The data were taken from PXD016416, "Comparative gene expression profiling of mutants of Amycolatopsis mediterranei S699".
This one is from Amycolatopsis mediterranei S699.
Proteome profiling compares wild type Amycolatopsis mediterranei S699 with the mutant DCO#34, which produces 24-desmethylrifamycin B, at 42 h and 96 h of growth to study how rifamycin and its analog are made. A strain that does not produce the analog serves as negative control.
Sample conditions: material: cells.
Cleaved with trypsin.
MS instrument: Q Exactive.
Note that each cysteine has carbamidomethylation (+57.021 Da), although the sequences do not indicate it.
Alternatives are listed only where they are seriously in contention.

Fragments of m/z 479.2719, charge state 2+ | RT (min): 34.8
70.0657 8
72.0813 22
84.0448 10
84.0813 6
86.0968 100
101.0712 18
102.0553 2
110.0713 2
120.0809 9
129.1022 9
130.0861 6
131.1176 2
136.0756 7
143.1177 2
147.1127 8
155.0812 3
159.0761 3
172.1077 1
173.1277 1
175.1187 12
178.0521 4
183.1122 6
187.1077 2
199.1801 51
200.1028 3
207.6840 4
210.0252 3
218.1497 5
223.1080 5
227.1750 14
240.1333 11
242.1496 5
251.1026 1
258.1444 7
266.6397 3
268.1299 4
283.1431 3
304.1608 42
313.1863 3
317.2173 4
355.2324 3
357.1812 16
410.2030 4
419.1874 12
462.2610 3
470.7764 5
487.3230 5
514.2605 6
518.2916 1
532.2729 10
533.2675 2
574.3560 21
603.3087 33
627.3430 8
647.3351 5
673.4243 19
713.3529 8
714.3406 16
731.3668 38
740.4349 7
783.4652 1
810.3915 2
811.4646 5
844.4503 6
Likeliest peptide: LLQALDER
Reliability: 0.99
Competing matches: none in contention
Molecular formula: C41H72N12O14
Precursor mass error: +0.2 ppm
Share of listed intensity explained: 63%
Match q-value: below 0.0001
Species: Amycolatopsis mediterranei
Neutral mass: 956.529 Da
Matched peaks:
m/z 84.04: imm(E-H2O)
m/z 86.10: imm(L/I)
m/z 101.07: imm(Q)
m/z 102.06: imm(E)
m/z 172.11: QA-CO internal
m/z 175.12: y1+
m/z 199.18: a2+
m/z 200.10: QA internal
m/z 227.18: b2+
m/z 242.15: LQ internal
m/z 266.64: y4++
m/z 304.16: y2+
m/z 313.19: LQA internal
m/z 355.23: b3+
m/z 357.18: y6-H2O++
m/z 419.19: y3+
m/z 514.26: y4-H2O+
m/z 532.27: y4+
m/z 603.31: y5+
m/z 713.35: y6-H2O+
m/z 714.34: y6-NH3+
m/z 731.37: y6+
m/z 844.45: y7+